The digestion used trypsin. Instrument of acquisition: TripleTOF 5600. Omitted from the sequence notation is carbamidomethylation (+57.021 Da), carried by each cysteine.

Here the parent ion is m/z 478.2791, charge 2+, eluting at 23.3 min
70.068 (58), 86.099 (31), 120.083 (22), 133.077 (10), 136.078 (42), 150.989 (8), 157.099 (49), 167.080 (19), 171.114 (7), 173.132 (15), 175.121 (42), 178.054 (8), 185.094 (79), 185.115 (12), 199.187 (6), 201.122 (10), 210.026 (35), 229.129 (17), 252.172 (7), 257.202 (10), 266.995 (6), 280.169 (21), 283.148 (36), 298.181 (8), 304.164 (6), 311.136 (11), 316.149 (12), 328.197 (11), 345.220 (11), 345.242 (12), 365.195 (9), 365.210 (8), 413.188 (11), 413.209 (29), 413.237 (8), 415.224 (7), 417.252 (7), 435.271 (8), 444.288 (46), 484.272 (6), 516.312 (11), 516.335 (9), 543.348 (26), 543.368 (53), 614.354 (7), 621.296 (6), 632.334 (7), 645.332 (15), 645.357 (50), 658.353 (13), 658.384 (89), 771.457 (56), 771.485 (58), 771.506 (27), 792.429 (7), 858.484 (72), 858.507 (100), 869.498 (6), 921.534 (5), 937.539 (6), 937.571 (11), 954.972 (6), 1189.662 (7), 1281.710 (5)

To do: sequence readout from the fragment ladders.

A neutral mass of 954.544 Da follows from the precursor at m/z 478.2791 with charge 2+.

Reading the y ions from the C-terminus, with water plus a proton (19.018) as the start:
y1 175.121: +156.103 = R
y3 345.220: +170.099 = a gap (could be A + V, or G + L/I, in either order)
y4 444.288: +99.068 = V
y5 543.368: +99.080 = V
y6 658.384: +115.016 = D
y7 771.485: +113.101 = L/I
y8 858.507: +87.022 = S
MH+ exceeds the last y ion by 97.04, corresponding to P

b-ion series, N-terminus onward, starting at 1.007 (a proton):
b2 185.094: +184.087 = a gap (could be P + S, in either order)
b3 298.181: +113.087 = L/I
b4 413.209: +115.028 = D

Result: PSLDVV[170.099 Da]R, incomplete where a mass is shown. Leu and Ile weigh the same, so both are written L.

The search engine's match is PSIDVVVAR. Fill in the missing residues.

The gap of 170.099 is VA, calculated 170.106.
The whole peptide comes to 954.550 Da, against 954.544 measured.

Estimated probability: 0.99
Assigned peaks:
mz,ion
70.068,P immonium
86.099,L/I immonium
157.099,a2
167.080,b2-H2O
171.114,int VA
175.121,y1
185.094,b2
229.129,y2-NH3
280.169,b3-H2O
298.181,b3
328.197,y3-NH3
345.220,y3
413.209,b4
415.224,int SIDV
444.288,y4
543.368,y5
658.384,y6
771.485,y7
858.507,y8